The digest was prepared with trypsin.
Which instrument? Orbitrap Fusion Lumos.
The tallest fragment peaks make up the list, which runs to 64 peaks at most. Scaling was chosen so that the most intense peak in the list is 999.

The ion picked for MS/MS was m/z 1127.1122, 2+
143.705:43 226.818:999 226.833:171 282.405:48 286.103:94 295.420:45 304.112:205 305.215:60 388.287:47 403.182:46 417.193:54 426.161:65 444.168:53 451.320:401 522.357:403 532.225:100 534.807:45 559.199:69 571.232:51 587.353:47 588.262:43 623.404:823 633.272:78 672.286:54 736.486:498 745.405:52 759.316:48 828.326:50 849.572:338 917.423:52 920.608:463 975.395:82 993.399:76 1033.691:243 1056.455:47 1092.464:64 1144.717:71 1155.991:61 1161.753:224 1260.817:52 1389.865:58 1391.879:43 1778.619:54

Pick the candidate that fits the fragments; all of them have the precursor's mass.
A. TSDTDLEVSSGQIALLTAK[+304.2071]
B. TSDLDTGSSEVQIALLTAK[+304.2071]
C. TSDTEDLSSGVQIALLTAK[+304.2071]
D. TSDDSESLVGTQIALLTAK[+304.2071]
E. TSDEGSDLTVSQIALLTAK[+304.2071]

Option: B; peptide: TSDLDTGSSEVQIALLTAK[+304.2071]. How many b and y ions does each candidate match? 11 for A, 16 for B, 12 for C, 10 for D and 10 for E.

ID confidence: 99%
Fragment assignments: b(3)-H2O at 286.10, b(3) at 304.11, cleaved tag at 305.22, SSEV internal at 403.18, b(4) at 417.19, y(1) at 451.32, y(2) at 522.36, b(5) at 532.23, y(3) at 623.40, b(6) at 633.27, b(7)-H2O at 672.29, y(4) at 736.49, b(8)-H2O at 759.32, y(5) at 849.57, y(6) at 920.61, b(10)-H2O at 975.40, b(10) at 993.40, y(7) at 1033.69, b(11) at 1092.46, y(8)-NH3 at 1144.72, y(8) at 1161.75, y(9) at 1260.82, y(10) at 1389.87